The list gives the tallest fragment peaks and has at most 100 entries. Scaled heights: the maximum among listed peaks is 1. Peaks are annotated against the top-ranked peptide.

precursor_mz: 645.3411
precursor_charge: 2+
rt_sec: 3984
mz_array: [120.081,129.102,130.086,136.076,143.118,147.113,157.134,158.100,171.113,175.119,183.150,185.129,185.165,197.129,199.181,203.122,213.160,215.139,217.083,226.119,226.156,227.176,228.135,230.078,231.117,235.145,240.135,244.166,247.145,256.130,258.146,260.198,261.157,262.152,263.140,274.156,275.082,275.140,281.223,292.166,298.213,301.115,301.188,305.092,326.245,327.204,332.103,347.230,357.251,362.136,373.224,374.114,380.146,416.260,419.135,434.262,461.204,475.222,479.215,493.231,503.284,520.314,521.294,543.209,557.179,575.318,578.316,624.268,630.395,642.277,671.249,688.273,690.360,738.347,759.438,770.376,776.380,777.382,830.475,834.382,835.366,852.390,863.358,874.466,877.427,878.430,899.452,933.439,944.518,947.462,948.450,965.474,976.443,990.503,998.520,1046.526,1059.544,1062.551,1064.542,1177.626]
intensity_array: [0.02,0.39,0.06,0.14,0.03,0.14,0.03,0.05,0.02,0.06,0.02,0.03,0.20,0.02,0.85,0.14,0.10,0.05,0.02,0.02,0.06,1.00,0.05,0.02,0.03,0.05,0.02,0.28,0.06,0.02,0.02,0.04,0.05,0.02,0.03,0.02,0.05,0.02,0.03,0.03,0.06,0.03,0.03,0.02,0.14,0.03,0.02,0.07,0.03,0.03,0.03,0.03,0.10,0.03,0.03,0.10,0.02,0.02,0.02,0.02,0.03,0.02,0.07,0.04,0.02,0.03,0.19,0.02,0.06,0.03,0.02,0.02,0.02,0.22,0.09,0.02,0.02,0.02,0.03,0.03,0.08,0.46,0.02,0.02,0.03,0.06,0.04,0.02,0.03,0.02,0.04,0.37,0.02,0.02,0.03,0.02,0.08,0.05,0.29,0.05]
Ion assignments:
  129.102 y(1)-H2O
  130.086 y(1)-NH3
  136.076 Y immonium
  147.113 y(1)
  226.156 y(2)-H2O
  244.166 y(2)
  274.156 b(2)-H2O
  275.140 b(2)-NH3
  292.166 b(2)
  357.251 y(3)
  373.224 b(3)-H2O
  503.284 y(4)-NH3
  520.314 y(4)
  770.376 b(6)
  899.452 y(7)
  933.439 b(7)
  998.520 y(8)
  1046.526 b(8)
Candidate: KYVYSEYLPK
Match probability: 90%
Monoisotopic mass: 1288.6703 Da
Precursor mass error: -2.1 ppm
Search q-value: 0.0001
From protein: AlgX/AlgJ SGNH hydrolase-like domain-containing protein (HMPREF0397_1937, D5RFF2)
Protein positions: 142-151
Species: Fusobacterium nucleatum
Measured neutral mass: 1288.668 Da
Stretches of unproven order: K1-Y2, Y4-E6
Likely interfering peptide: ILVINC[Carbamidomethyl]GSSSLK (2+, m/z 645.86): b(2) 227.176, y(2) 260.198, b(3) 326.245, y(3) 347.230, y(4) 434.262, y(5) 521.294, y(6) 578.316, y(7) 738.347, y(8) 852.390, y(9) 965.474, y(10) 1064.542, y(11) 1177.626

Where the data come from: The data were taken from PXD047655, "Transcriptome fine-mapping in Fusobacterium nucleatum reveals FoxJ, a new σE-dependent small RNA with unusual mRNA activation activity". Derived from Fusobacterium nucleatum subsp. nucleatum ATCC 23726. The study maps transcript 5' and 3' ends in Fusobacterium nucleatum and characterises FoxJ, a sigma E-dependent small RNA. Proteomics compared cells overexpressing FoxJ from a plasmid with empty-plasmid controls, by analysis of an excised SDS gel band and by label-free total proteome analysis. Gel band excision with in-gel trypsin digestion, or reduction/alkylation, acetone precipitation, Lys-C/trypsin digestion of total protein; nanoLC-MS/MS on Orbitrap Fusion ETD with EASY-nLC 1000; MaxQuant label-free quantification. Sample conditions: strain: ATCC 23726; material: cells; genome: NZ_CP028109.1. Proteolysis: trypsin. MS instrument: Orbitrap Fusion | fragmentation: HCD.